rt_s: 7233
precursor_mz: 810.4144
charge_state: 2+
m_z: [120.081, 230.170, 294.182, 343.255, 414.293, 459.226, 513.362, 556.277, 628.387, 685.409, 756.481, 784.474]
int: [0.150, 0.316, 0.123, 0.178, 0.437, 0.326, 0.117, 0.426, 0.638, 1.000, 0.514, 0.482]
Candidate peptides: {"(+229.16)-IAVDGVPPVFDMM": "strong, 90%"}
Modifications: a TMT 6/10/11-plex tag on the N-terminus
Molecular formula: C71[13C]4H119N14[15N]O20S2
Theoretical neutral mass: 1618.8302 Da
Explained intensity: 100%
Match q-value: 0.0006
Protein's organism: Danio rerio
Residues the ladder does not order: P7-M13
Explained peaks:
ion	m/z
Imm-F	120.081
intact tag	230.170
int(VPP)	294.182
b1	343.255
b2	414.293
int(PVFD)	459.226
b3	513.362
int(PPVFD)	556.277
b4	628.387
b5	685.409
a6	756.481
b6	784.474

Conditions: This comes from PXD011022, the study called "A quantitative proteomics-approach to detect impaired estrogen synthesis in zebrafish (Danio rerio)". Organism(s): Danio rerio. Sample conditions: material: liver; time: 21 days exposure. Proteolysis was carried out with trypsin. Measured on Q Exactive.